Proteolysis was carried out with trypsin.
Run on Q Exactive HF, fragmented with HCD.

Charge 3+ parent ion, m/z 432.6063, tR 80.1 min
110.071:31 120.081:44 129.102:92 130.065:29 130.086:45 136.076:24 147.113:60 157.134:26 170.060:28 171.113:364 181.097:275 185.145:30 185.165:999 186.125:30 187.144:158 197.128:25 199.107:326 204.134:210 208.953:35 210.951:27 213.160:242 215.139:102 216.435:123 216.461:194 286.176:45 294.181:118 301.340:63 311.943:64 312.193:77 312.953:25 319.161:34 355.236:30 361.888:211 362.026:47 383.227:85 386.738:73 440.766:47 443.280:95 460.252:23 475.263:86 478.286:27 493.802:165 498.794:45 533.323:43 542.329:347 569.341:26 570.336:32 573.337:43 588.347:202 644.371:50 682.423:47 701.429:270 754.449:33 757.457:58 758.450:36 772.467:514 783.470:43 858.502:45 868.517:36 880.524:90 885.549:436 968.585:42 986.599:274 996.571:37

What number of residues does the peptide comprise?
12 residues in total.

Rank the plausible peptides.
1. VIPTLALLRDGK [firm, 99%]

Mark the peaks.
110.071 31 ?
120.081 44 ?
129.102 92 y1-18
130.065 29 ?
130.086 45 y1-17
136.076 24 ?
147.113 60 y1
157.134 26 ?
170.060 28 ?
171.113 364 int. PT-28
181.097 275 int. PT-18
185.145 30 ?
185.165 999 a2
186.125 30 y2-18
187.144 158 int. TL-28
197.128 25 int. TL-18
199.107 326 int. PT
204.134 210 y2
208.953 35 ?
210.951 27 ?
213.160 242 b2
215.139 102 int. TL
216.435 123 ?
216.461 194 ?
286.176 45 int. TLA
294.181 118 int. IPT-18
301.340 63 ?
311.943 64 ?
312.193 77 int. IPT
312.953 25 ?
319.161 34 y3
355.236 30 ?
361.888 211 y10^3
362.026 47 ?
383.227 85 int. PTLA
386.738 73 y7^2
440.766 47 ?
443.280 95 y8^2
460.252 23 ?
475.263 86 y4
478.286 27 ?
493.802 165 y9^2
498.794 45 ?
533.323 43 y10-18^2
542.329 347 y10^2
569.341 26 ?
570.336 32 y5-18
573.337 43 ?
588.347 202 y5
644.371 50 ?
682.423 47 ?
701.429 270 y6
754.449 33 y7-18
757.457 58 ?
758.450 36 ?
772.467 514 y7
783.470 43 ?
858.502 45 ?
868.517 36 y8-17
880.524 90 ?
885.549 436 y8
968.585 42 y9-18
986.599 274 y9
996.571 37 ?